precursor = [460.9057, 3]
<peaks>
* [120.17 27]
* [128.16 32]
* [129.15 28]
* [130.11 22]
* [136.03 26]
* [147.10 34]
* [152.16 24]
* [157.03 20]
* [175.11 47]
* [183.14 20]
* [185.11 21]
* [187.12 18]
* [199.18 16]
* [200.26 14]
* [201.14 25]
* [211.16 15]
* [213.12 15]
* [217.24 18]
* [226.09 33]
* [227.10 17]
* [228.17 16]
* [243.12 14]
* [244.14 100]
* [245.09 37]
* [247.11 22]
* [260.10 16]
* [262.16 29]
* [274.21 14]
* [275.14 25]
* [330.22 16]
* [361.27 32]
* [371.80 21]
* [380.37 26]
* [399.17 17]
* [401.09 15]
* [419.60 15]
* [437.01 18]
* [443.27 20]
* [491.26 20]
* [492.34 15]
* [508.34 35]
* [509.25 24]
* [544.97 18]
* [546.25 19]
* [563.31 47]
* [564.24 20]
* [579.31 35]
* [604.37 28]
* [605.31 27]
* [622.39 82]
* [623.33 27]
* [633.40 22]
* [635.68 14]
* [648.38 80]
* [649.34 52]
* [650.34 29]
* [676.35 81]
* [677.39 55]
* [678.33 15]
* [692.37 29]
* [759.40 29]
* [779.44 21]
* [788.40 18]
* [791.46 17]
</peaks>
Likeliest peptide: (ac)-HLDTLHNFVSR
ID confidence: fairly high, 85%
Could also be: other (very low, 15%)
Modifications: acetylation on the N-terminus
Elemental formula: C61H93N19O18
Monoisotopic mass: 1379.6946 Da
Precursor mass error: +0.5 ppm
Intensity explained: 25%
Species: Homo sapiens
Observed mass: 1379.695 Da
Assignments: [(120.17, "F immonium"), (147.10, "b2++"), (152.16, "a1"), (175.11, "y1"), (262.16, "y2"), (275.14, "b2-H2O"), (361.27, "y3"), (380.37, "y6++ or b6++"), (437.01, "y7++"), (491.26, "b4-H2O or y4-NH3"), (508.34, "y4"), (544.97, "y9++"), (622.39, "y5 or b5"), (759.40, "y6 or b6")]

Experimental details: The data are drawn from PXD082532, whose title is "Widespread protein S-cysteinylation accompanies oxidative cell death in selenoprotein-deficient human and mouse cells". Species listed for the study: Homo sapiens and Mus musculus. The sample: extract: in-gel tryptic digest. Digestion protease: trypsin. Precursors were fragmented using HCD; instrument: Orbitrap Fusion Lumos. Fragment masses are of low resolution, good to about 0.5 m/z.